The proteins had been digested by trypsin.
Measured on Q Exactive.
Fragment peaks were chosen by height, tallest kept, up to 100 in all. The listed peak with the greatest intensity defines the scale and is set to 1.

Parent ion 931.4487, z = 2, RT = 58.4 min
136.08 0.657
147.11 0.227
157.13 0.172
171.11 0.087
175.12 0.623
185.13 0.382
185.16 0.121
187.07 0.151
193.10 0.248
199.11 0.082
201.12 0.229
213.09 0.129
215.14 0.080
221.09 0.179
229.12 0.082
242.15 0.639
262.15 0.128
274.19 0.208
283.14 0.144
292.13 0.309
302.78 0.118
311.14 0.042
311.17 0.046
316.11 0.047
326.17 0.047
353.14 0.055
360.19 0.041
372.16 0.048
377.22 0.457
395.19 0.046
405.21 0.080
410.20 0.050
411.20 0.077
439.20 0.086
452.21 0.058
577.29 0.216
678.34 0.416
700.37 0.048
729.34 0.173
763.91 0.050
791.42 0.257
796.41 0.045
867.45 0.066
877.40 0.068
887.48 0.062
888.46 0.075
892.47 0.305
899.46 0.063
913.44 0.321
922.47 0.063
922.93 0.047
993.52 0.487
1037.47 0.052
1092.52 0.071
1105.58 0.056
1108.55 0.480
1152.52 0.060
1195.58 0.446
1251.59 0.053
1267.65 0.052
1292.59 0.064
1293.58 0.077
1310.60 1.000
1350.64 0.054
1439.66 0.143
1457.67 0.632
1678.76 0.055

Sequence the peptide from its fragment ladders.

The neutral mass calculated from the precursor m/z 931.4487 and charge 2+ is 1860.883 Da.

y-ion ladder, read starting at the C-terminus, from H2O plus a proton (19.018):
y1 175.12: +156.10 = R
y2 274.19: +99.07 = V
y 577.29: +303.10 = an unresolved gap
y 678.34: +101.05 = T
y 791.42: +113.08 = L/I
y 892.47: +101.05 = T
y 993.52: +101.05 = T
y 1108.55: +115.03 = D
y 1195.58: +87.03 = S
y 1310.60: +115.02 = D
y 1457.67: +147.07 = F
From the last y ion up to MH+: 404.22 = an unresolved gap

The b series is read from the N-terminus and starts from a proton (1.007):
b2 185.13: +184.12 = a gap (could be A + L/I, in either order)
b3 242.15: +57.02 = G
b4 405.21: +163.06 = Y

What the steps support is <184.12>GYFDSDTTLT<303.10>VR; they leave the rest open. Read L as L or I.

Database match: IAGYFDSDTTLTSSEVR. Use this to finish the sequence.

The gap of 184.12 is IA, calculated 184.121.
The gap of 303.10 is SSE, calculated 303.107.
Peptide mass: 1860.874 Da (calculated).

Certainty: 99%
Annotated peaks: imm(Y) at 136.08 | a2+ at 157.13 | y1+ at 175.12 | b2+ at 185.13 | internal GY-CO at 193.10 | internal EV-CO at 201.12 | internal TL at 215.14 | internal GY at 221.09 | internal EV at 229.12 | b3+ at 242.15 | y2+ at 274.19 | internal YF-CO at 283.14 | internal AGY at 292.13 | internal YF at 311.14 | a4+ at 377.22 | b4+ at 405.21 | internal AGYF at 439.20 | y5+ at 577.29 | y6+ at 678.34 | y13++ at 729.34 | y7+ at 791.42 | y8+ at 892.47 | precursor-NH3++ at 922.93 | y9+ at 993.52 | y10+ at 1108.55 | y11+ at 1195.58 | y12-H2O+ at 1292.59 | y12-NH3+ at 1293.58 | y12+ at 1310.60 | y13-H2O+ at 1439.66 | y13+ at 1457.67